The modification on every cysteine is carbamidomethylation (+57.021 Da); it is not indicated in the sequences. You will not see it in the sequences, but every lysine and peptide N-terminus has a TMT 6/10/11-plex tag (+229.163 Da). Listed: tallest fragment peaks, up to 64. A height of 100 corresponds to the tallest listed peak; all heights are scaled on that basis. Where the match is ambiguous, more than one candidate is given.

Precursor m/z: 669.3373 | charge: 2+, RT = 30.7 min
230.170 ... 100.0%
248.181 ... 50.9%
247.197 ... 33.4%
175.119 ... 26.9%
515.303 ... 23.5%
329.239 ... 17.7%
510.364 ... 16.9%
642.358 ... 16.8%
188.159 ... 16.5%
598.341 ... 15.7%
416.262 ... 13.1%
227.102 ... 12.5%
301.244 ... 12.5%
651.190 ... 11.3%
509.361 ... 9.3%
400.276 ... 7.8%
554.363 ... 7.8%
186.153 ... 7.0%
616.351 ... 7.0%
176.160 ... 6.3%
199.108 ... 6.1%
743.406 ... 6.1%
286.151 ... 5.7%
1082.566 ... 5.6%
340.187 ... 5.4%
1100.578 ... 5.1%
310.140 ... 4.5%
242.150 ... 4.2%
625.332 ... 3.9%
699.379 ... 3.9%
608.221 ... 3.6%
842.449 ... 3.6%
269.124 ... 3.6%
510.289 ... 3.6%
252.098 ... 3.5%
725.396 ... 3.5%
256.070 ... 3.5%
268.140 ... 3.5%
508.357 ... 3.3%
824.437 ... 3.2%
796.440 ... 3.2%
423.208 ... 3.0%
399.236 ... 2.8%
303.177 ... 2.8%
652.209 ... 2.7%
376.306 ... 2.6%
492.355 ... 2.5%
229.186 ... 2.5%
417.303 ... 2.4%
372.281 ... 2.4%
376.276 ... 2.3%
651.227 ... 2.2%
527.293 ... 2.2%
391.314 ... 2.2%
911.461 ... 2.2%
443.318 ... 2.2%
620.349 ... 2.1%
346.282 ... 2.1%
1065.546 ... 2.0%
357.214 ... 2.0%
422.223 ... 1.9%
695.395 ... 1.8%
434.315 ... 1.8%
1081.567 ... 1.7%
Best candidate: VADT(ph)PELQR
Posterior probability: 99%
Mass error: +0.7 ppm; Matched intensity: 49%; Cleavages seen: 7 of 8; From protein: LIM and SH3 domain protein 1 (LASP1, Q14847); Residues: 101-109; Organism: Homo sapiens; Measured neutral mass: 1336.660 Da; Specificity: one end was not made by the enzyme; Order taken from the database: P5-E6
Fragment assignments: 230.170 [whole tag]; 175.119 [y1]; 515.303 [b3]; 329.239 [b1]; 642.358 [y5]; 598.341 [b4-98]; 416.262 [y3]; 301.244 [a1]; 400.276 [b2]; 286.151 [y2-17]; 340.187 [internal-PEL]; 625.332 [y5-17]; 725.396 [y6-98]; 824.437 [b6-98]; 399.236 [y3-17]; 303.177 [y2]; 372.281 [a2]; 527.293 [y4-18]; 911.461 [y8-98]; 620.349 [parent-98(2+)]; 695.395 [b5-98]

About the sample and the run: Organism of origin: Homo sapiens. The study asks how the orphan receptor GPR146 shapes protein abundance and phosphorylation signalling in human SGBS preadipocytes. Control and GPR146 knockdown cells (three replicates each) were multiplexed with TMT6plex and analysed as total proteome input and as TiO2-enriched phosphopeptides, each fractionated by high-pH reversed phase. The protein sample was treated with trypsin for digestion. The fragmentation method was HCD, and the measurements were made on Orbitrap Fusion Lumos.